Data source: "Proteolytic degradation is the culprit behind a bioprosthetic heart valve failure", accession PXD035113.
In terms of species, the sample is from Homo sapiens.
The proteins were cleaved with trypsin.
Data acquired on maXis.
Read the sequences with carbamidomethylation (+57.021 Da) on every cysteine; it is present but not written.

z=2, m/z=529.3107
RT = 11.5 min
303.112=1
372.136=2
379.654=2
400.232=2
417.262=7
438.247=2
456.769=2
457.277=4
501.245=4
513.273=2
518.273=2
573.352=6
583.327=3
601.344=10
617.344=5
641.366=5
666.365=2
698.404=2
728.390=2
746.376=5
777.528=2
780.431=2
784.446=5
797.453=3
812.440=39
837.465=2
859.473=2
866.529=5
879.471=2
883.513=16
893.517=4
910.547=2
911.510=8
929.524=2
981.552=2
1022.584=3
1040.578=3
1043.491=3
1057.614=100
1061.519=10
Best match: FLRPSPNVK
Posterior probability: 99%
Chemical formula: C49H80N14O12 | Calculated mass: 1056.6080 Da | Precursor mass error: -1.1 ppm | Matched intensity: 76% | Backbone bonds with an ion: 7 of 8 | From protein: Target of Nesh-SH3 (ABI3BP, Q7Z7G0) | Protein positions: 47-55 | Taxon: Homo sapiens | Precursor neutral mass: 1056.607 Da | Stretches of unproven order: P4-S5
Identified fragments:
457.277  y4
641.366  y6
797.453  y7
910.547  y8
417.262  b3
601.344  b5
698.404  b6
812.440  b7
911.510  b8
780.431  y7-NH3
400.232  b3-NH3
583.327  b5-H2O
573.352  a5
784.446  a7
883.513  a8
1057.614  precursor
438.247  int(RPSP)